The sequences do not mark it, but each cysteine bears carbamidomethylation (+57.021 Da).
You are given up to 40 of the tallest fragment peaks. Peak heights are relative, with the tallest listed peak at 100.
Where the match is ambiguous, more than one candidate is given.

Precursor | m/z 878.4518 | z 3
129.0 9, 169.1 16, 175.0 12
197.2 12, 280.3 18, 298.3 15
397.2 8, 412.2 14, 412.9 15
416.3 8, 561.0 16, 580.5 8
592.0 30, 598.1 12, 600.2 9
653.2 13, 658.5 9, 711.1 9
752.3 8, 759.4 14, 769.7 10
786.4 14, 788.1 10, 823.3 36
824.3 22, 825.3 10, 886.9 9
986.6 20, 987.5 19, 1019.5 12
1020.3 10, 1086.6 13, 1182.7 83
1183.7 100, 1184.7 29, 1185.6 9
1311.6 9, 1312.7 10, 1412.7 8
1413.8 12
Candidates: {"AHNM[Oxidation]AGPGAPVTTTEPVTVQEILQR": 0.75, "AHNMAGP[Oxidation]GAPVTTTEPVTVQEILQR": 0.25}
Localization is not certain.
Source protein: Myosin-binding protein C, cardiac-type (MYBPC3, Q14896); Protein positions: 946-970; Precursor neutral mass: 2632.334 Da
Peak labels (top candidate):
| m/z | ion |
|---|---|
| 1182.7 | y10 |
| 823.3 | b9 |
| 592.0 | y10(2+) |
| 986.6 | y8 |
| 561.0 | b12(2+) |
| 412.2 | b9(2+) |
| 786.4 | y6 |
| 1019.5 | b11 |
| 598.1 | b6 |
| 175.0 | y1 |
| 1311.6 | y11 |
| 658.5 | y5 |
| 416.3 | y3 |
| 752.3 | b8 |
| 1412.7 | y12 |

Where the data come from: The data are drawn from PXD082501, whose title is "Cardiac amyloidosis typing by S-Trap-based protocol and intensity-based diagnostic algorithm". The sample under study is from Homo sapiens. Recorded for this sample: material: endomyocardial biopsy, amyloid-rich microdissected area; clinical group: cardiac amyloidosis; extract: S-Trap tryptic digest. enzyme=trypsin. Fragmentation: HCD; instrument: Orbitrap Fusion. Low-resolution MS/MS; allow 0.5 m/z on fragment masses.